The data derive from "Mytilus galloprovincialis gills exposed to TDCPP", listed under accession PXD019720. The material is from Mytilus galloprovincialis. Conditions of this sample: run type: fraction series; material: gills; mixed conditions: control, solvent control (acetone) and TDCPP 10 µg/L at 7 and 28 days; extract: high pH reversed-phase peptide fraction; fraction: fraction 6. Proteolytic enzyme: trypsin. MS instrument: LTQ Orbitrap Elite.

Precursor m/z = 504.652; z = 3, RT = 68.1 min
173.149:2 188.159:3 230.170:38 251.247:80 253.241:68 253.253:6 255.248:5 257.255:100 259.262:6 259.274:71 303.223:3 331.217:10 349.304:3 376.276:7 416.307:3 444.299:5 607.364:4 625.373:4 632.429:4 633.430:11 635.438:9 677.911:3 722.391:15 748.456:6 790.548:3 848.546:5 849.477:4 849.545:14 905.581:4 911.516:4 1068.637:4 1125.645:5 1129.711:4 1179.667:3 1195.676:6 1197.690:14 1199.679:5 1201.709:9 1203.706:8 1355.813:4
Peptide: [TMT6plex]-TIYN[Deamidated]GK[TMT6plex]K[TMT6plex], likely, 80% / something else, long shot, 20%
Measured neutral mass: 1510.934 Da
Fragment annotation:
intact tag	230.170
a1+	303.223
b1+	331.217
y1+	376.276
a2+	416.307
b2+	444.299
b3+	607.364
b4+	722.391
y3+	790.548
y4+	905.581
y5+	1068.637